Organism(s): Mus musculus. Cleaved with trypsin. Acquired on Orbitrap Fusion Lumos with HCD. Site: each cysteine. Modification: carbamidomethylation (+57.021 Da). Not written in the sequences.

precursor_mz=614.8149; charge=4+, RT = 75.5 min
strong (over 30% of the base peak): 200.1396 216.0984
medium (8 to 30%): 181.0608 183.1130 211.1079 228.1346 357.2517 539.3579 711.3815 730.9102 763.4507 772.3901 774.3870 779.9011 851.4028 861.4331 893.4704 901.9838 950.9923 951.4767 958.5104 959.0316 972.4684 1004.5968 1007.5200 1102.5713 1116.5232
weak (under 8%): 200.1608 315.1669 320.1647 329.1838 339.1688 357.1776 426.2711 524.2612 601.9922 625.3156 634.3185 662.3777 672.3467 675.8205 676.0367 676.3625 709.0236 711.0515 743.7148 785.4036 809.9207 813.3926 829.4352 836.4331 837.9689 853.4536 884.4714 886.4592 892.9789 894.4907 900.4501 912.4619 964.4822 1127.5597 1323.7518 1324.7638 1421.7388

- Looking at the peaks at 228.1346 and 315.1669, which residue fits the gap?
  They sit 87.0323 apart, and that matches serine (S) (residue mass 87.0320).

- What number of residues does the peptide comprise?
  The peptide is 21 residues long.

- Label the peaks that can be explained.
  y3: 357.2517
y4: 524.2612
y6: 774.3870
y7: 861.4331
y9: 1102.5713
y12: 1421.7388
y12++: 711.3815
y13++: 779.9011
y14++: 829.4352
y15++: 886.4592
y16++: 950.9923
y16+++: 634.3185
y17++: 1007.5200
y19+++: 743.7148
b2: 228.1346
b3: 315.1669
y4-H3PO4: 426.2711
y5-H3PO4: 539.3579
y7-H3PO4: 763.4507
y8-NH3: 972.4684
y9-H3PO4: 1004.5968
y12-H3PO4: 1323.7518
y12-H3PO4++: 662.3777
y13-H3PO4++: 730.9102
y16-H3PO4++: 901.9838
b2-NH3: 211.1079
b17-NH3++: 958.5104
a2: 200.1396
internal SQ: 216.0984
internal GYV: 320.1647
internal LSQ: 329.1838
internal IEN-H2O: 339.1688
internal IEN: 357.1776
y12-H3PO4 iso1: 1324.7638

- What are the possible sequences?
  {"NLSQIENVHGYVLQSHIS[Phospho]PLK": "99%"}

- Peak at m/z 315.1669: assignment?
  m/z 315.1669 corresponds to b3, i.e. the first 3 residues (NLS), charge 1+.